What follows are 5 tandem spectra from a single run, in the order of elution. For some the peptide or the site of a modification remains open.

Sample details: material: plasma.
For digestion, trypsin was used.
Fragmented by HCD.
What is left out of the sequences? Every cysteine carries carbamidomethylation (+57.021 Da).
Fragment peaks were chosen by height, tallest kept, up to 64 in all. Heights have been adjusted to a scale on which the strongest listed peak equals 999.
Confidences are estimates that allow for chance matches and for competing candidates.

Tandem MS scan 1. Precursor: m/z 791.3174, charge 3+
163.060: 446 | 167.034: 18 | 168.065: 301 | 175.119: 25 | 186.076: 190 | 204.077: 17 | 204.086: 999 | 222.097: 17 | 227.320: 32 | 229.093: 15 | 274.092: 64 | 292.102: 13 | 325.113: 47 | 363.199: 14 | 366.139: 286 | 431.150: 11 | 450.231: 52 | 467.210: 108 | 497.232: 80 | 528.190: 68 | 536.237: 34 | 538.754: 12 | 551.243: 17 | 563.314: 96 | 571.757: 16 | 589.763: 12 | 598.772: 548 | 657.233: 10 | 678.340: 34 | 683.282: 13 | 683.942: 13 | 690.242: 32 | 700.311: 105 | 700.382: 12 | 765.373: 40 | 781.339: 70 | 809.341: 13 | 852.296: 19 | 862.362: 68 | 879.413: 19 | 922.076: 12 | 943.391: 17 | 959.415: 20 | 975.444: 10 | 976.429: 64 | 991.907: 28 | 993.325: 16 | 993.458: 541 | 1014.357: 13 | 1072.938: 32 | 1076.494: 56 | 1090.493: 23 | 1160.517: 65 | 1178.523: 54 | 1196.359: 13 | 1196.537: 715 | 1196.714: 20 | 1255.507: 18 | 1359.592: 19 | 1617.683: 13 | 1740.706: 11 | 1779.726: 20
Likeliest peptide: NNSDISSTR plus an N-glycan near 1378 Da; its composition is open
Certainty: 0.90
Observed mass: 2370.930 Da
Ion assignments:
163.060: 446 = ? | 167.034: 18 = ? | 168.065: 301 = ox HexNAc-2H2O | 175.119: 25 = y_1 | 186.076: 190 = ox HexNAc-H2O | 204.077: 17 = ? | 204.086: 999 = ox HexNAc | 222.097: 17 = ? | 227.320: 32 = ? | 229.093: 15 = b_2 | 274.092: 64 = ? | 292.102: 13 = ? | 325.113: 47 = ? | 363.199: 14 = y_3 | 366.139: 286 = ox HexHexNAc | 431.150: 11 = b_4 | 450.231: 52 = y_4 | 467.210: 108 = Y2^3+ | 497.232: 80 = Y0^2+ | 528.190: 68 = ox Hex2HexNAc | 536.237: 34 = ? | 538.754: 12 = ? | 551.243: 17 = ? | 563.314: 96 = y_5 | 571.757: 16 = ? | 589.763: 12 = ? | 598.772: 548 = Y1^2+ | 657.233: 10 = ? | 678.340: 34 = y_6 | 683.282: 13 = ? | 683.942: 13 = ? | 690.242: 32 = ? | 700.311: 105 = Y2^2+ | 700.382: 12 = ? | 765.373: 40 = y_7 | 781.339: 70 = Y3^2+ | 809.341: 13 = ? | 852.296: 19 = ? | 862.362: 68 = Y4^2+ | 879.413: 19 = y_8 | 922.076: 12 = ? | 943.391: 17 = Y5^2+ | 959.415: 20 = ? | 975.444: 10 = ? | 976.429: 64 = ? | 991.907: 28 = ? | 993.325: 16 = ? | 993.458: 541 = Y0 | 1014.357: 13 = ? | 1072.938: 32 = ? | 1076.494: 56 = ? | 1090.493: 23 = ? | 1160.517: 65 = ? | 1178.523: 54 = ? | 1196.359: 13 = ? | 1196.537: 715 = Y1 | 1196.714: 20 = ? | 1255.507: 18 = ? | 1359.592: 19 = ? | 1617.683: 13 = ? | 1740.706: 11 = ? | 1779.726: 20 = ?

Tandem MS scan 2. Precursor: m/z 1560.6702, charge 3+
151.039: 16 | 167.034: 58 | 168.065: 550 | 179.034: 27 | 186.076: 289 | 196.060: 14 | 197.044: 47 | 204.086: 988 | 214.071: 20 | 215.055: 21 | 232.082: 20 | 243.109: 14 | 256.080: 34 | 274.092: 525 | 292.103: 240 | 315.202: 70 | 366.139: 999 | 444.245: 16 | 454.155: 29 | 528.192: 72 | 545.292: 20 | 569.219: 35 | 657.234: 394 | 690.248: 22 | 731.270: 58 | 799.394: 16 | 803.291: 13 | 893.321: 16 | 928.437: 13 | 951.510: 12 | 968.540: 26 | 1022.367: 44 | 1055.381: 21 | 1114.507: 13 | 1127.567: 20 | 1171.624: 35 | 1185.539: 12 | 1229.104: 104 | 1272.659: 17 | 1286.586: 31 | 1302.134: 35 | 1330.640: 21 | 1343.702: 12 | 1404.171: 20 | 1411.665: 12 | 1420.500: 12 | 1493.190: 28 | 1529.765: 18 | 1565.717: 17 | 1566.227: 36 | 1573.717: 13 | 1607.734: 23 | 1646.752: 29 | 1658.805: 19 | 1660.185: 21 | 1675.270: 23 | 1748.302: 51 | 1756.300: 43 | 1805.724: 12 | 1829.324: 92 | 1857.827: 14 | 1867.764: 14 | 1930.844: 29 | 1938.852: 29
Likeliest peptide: ADGTVNQIEGEATPVN[Glycan:HexNAc5Hex6Fuc1NeuAc1]LTEPAK isolated at M+1
Certainty: 0.90
Observed mass: 4678.989 Da (M+1 peak)
Ion assignments:
151.039: 16 = ? | 167.034: 58 = ? | 168.065: 550 = ox HexNAc-2H2O | 179.034: 27 = ? | 186.076: 289 = ox HexNAc-H2O | 196.060: 14 = ? | 197.044: 47 = ? | 204.086: 988 = ox HexNAc | 214.071: 20 = ? | 215.055: 21 = ? | 232.082: 20 = ? | 243.109: 14 = NQ internal | 256.080: 34 = ? | 274.092: 525 = ox NeuAc-H2O | 292.103: 240 = ox NeuAc | 315.202: 70 = y_3 | 366.139: 999 = ox HexHexNAc | 444.245: 16 = y_4 | 454.155: 29 = ? | 528.192: 72 = ox Hex2HexNAc | 545.292: 20 = y_5 | 569.219: 35 = ? | 657.234: 394 = ox HexHexNAcNeuAc | 690.248: 22 = ? | 731.270: 58 = ? | 799.394: 16 = b_8 | 803.291: 13 = ? | 893.321: 16 = ? | 928.437: 13 = b_9 | 951.510: 12 = y_9-NH3 | 968.540: 26 = y_9 | 1022.367: 44 = ? | 1055.381: 21 = ? | 1114.507: 13 = b_11 | 1127.567: 20 = Y0^2+ | 1171.624: 35 = ? | 1185.539: 12 = b_12 | 1229.104: 104 = Y1^2+ | 1272.659: 17 = ? | 1286.586: 31 = b_13 | 1302.134: 35 = Y1+Fuc^2+ | 1330.640: 21 = Y2^2+ | 1343.702: 12 = ? | 1404.171: 20 = ? | 1411.665: 12 = Y3^2+ | 1420.500: 12 = ? | 1493.190: 28 = ? | 1529.765: 18 = ? | 1565.717: 17 = ? | 1566.227: 36 = ? | 1573.717: 13 = Y5^2+ | 1607.734: 23 = ? | 1646.752: 29 = ? | 1658.805: 19 = ? | 1660.185: 21 = ? | 1675.270: 23 = ? | 1748.302: 51 = ? | 1756.300: 43 = ? | 1805.724: 12 = ? | 1829.324: 92 = ? | 1857.827: 14 = ? | 1867.764: 14 = ? | 1930.844: 29 = ? | 1938.852: 29 = ?

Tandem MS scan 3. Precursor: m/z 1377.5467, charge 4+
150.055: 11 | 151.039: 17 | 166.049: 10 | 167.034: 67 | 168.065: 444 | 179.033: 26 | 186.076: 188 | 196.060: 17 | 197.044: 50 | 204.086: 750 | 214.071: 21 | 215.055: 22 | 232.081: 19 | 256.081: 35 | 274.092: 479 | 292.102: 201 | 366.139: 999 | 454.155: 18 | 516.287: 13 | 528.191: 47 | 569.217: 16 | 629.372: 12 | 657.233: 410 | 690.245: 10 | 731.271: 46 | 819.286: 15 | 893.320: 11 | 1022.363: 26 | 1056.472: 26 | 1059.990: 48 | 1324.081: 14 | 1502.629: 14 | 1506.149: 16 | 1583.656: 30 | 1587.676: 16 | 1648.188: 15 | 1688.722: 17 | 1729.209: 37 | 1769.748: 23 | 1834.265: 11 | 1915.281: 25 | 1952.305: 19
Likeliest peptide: no confident match
Observed mass: 5506.158 Da

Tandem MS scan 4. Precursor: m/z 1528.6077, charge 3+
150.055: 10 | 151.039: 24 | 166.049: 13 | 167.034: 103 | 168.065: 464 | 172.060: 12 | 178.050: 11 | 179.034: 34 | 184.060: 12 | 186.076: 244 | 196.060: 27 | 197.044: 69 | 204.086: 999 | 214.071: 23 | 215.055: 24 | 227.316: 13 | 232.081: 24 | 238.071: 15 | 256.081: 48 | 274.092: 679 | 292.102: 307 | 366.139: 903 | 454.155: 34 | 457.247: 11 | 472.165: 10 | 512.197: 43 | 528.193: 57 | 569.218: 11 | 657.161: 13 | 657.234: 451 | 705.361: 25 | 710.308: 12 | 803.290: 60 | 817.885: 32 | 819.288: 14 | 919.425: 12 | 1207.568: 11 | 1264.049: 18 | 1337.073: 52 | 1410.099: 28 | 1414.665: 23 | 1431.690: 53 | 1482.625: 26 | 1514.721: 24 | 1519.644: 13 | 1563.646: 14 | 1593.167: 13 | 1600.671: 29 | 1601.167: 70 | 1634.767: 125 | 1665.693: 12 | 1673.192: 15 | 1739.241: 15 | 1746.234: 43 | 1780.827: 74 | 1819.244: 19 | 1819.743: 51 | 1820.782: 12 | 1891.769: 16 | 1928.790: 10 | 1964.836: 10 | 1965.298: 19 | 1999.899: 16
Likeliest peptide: no peptide assigned
Observed mass: 4582.801 Da

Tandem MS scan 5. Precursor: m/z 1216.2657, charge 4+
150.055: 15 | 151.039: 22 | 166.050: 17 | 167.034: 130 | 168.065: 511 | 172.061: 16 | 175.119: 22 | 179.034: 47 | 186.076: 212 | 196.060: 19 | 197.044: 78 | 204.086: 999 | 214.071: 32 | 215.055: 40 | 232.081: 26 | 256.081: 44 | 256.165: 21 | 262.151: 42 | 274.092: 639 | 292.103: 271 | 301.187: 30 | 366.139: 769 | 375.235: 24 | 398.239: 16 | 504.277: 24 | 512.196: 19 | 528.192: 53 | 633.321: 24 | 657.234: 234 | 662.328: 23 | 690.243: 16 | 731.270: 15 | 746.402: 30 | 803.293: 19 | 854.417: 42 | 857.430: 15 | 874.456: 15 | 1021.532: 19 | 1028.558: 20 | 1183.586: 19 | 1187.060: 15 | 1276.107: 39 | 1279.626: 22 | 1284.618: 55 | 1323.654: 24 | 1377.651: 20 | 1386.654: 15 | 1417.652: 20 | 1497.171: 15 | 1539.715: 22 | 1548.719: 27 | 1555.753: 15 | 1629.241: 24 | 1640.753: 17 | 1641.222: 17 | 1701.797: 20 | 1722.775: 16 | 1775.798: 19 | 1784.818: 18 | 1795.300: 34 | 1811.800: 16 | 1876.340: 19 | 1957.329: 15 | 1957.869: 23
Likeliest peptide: AALAAFNAQNNGSNFQLEEISR, glycosylated (about 2497 Da of glycan, composition uncertain)
Certainty: 0.90
Observed mass: 4861.034 Da
Ion assignments:
150.055: 15 = ? | 151.039: 22 = ? | 166.050: 17 = ? | 167.034: 130 = ? | 168.065: 511 = ox HexNAc-2H2O | 172.061: 16 = ? | 175.119: 22 = y_1 | 179.034: 47 = ? | 186.076: 212 = ox HexNAc-H2O | 196.060: 19 = ? | 197.044: 78 = ? | 204.086: 999 = ox HexNAc | 214.071: 32 = ? | 215.055: 40 = ? | 232.081: 26 = ? | 256.081: 44 = ? | 256.165: 21 = b_3 | 262.151: 42 = y_2 | 274.092: 639 = ? | 292.103: 271 = ? | 301.187: 30 = ? | 366.139: 769 = ox HexHexNAc | 375.235: 24 = y_3 | 398.239: 16 = b_5 | 504.277: 24 = y_4 | 512.196: 19 = ox HexHexNAcFuc | 528.192: 53 = ox Hex2HexNAc | 633.321: 24 = y_5 | 657.234: 234 = ? | 662.328: 23 = ? | 690.243: 16 = ? | 731.270: 15 = ? | 746.402: 30 = y_6 | 803.293: 19 = ? | 854.417: 42 = ? | 857.430: 15 = y_7-NH3 | 874.456: 15 = y_7 | 1021.532: 19 = y_8 | 1028.558: 20 = ? | 1183.586: 19 = ? | 1187.060: 15 = ? | 1276.107: 39 = ? | 1279.626: 22 = y_11 | 1284.618: 55 = Y1^2+ | 1323.654: 24 = ? | 1377.651: 20 = ? | 1386.654: 15 = ? | 1417.652: 20 = ? | 1497.171: 15 = ? | 1539.715: 22 = ? | 1548.719: 27 = ? | 1555.753: 15 = ? | 1629.241: 24 = Y5^2+ | 1640.753: 17 = ? | 1641.222: 17 = ? | 1701.797: 20 = ? | 1722.775: 16 = ? | 1775.798: 19 = ? | 1784.818: 18 = ? | 1795.300: 34 = ? | 1811.800: 16 = ? | 1876.340: 19 = ? | 1957.329: 15 = ? | 1957.869: 23 = ?